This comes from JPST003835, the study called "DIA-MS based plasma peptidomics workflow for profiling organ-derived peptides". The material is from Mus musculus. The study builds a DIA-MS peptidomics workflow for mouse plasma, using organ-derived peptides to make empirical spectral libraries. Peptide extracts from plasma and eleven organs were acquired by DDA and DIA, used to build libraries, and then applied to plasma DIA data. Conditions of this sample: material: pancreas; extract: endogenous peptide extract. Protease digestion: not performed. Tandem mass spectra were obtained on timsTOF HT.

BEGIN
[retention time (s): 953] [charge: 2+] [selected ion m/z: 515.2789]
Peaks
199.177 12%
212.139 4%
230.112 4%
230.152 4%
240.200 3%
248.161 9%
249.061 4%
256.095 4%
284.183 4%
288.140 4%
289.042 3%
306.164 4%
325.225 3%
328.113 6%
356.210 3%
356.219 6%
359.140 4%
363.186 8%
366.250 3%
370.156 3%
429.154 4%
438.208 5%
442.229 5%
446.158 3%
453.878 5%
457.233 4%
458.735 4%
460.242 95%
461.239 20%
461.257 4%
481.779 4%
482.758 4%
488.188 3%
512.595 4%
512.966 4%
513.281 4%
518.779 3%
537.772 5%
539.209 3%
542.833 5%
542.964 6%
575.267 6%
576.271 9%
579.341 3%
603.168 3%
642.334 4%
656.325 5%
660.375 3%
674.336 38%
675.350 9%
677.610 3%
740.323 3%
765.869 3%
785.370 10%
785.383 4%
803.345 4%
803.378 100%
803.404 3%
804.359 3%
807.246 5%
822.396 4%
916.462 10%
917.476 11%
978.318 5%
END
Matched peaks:
y7+	803.378
y4+	460.242
y6+	674.336
y8+	916.462
y7-H2O+	785.370
y2+	248.161
y3+	363.186
y5+	575.267
int. DPD	328.113
b3+	356.219
y4-H2O+	442.229
y6-H2O+	656.325
y8++	458.735
int. IEVD	457.233
y2-H2O+	230.152
y5++	288.140
Possible identities:
- IIEVDPDTK (very strong)
PTMs: none
Formula: C45H76N10O17
Backbone bonds with an ion: 7 of 8
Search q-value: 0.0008
Measured neutral mass: 1028.543 Da